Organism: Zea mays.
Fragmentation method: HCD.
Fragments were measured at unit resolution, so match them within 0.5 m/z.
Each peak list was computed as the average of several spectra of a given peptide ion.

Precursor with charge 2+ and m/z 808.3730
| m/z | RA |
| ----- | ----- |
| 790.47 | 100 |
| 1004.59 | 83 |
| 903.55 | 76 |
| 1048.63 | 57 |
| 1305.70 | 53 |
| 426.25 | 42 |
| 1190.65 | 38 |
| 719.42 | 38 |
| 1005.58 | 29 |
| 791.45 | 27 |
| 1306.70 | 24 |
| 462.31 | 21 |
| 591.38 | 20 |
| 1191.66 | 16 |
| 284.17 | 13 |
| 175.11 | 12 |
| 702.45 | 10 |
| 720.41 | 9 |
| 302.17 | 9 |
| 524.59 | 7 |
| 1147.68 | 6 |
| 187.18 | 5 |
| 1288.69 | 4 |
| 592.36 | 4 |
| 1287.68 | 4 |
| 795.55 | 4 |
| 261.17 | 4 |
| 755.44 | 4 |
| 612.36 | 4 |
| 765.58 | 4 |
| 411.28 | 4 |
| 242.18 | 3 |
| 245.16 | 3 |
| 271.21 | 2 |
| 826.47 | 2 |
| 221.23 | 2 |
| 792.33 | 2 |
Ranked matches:
* FYDWTLAQEAESR [firm]
Monoisotopic mass: 1614.7314 Da
Backbone bonds with an ion: 9 of 12
Interpreted peaks: y1 (175.11), y4 (462.31), y5 (591.38), y6 (719.42), y7 (790.47), y8 (903.55), y9 (1004.59), y10 (1190.65), y11 (1305.70), b3 (426.25), b4 (612.36), b6 (826.47), y2-NH3 (245.16), y6-NH3 (702.45), y11-H2O (1287.68), y11-NH3 (1288.69), y5 M+1 (592.36), y6 M+1 (720.41), y7 M+1 (791.45), y9 M+1 (1005.58), y10 M+1 (1191.66), y11 M+1 (1306.70)